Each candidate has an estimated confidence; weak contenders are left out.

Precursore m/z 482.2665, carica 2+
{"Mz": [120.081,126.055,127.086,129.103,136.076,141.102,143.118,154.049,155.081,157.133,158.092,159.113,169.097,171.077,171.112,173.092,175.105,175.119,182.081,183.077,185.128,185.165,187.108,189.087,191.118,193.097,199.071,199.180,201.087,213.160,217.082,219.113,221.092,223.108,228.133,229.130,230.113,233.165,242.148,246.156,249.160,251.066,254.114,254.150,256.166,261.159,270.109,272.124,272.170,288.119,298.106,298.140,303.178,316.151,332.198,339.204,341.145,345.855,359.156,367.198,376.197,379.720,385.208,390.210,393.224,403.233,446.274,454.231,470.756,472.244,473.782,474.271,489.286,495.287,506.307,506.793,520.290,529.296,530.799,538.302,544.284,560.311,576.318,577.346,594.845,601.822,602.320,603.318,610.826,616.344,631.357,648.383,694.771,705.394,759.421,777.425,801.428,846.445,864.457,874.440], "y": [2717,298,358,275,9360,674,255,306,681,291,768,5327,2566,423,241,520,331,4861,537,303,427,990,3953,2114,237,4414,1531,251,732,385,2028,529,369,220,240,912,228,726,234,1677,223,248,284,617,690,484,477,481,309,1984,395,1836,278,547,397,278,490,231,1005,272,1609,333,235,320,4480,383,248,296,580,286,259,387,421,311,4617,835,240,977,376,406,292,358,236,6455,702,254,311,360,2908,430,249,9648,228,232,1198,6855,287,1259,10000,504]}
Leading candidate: VSEAALFAR
Match confidence: confident, 99%
Mods: none
Mass error: -0.1 ppm
Matched intensity: 70%
Cleavages seen: 8 of 8
From protein: Beta'-coat protein (PTSG_04177, F2U6T9)
Taxon: Salpingoeca rosetta
Order not fixed by the main ion series: none
Fragment ions:
- immonium F, 120.081
- int AL-CO, 157.133
- y1-NH3, 158.092
- a2, 159.113
- b2-H2O, 169.097
- int EA-CO, 173.092
- y1, 175.119
- int EA-H2O, 183.077
- int AL, 185.128
- b2, 187.108
- int SE-CO, 189.087
- int FA-CO, 191.118
- int SE-H2O, 199.071
- int EA, 201.087
- int SE, 217.082
- int FA, 219.113
- y2-NH3, 229.130
- int LF-CO, 233.165
- y2, 246.156
- int EAA-H2O, 254.114
- int AAL, 256.166
- int LF, 261.159
- int SEA-H2O, 270.109
- int EAA, 272.124
- int SEA, 288.119
- b3-H2O, 298.140
- b3, 316.151
- int ALF, 332.198
- int SEAA, 359.156
- y3-NH3, 376.197
- int EAAL, 385.208
- y3, 393.224
- int AALF, 403.233
- y4-NH3, 489.286
- y4, 506.307
- y5, 577.346
- y6-NH3, 631.357
- y6, 648.383
- y7-H2O, 759.421
- y7, 777.425
- y8-H2O, 846.445
- y8, 864.457

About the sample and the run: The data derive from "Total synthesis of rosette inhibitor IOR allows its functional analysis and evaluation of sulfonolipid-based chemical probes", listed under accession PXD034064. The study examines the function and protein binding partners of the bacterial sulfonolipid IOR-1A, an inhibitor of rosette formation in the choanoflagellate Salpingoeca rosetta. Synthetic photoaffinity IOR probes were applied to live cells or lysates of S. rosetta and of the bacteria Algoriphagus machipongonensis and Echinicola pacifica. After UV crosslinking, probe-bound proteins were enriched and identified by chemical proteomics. Cleavage enzyme: trypsin.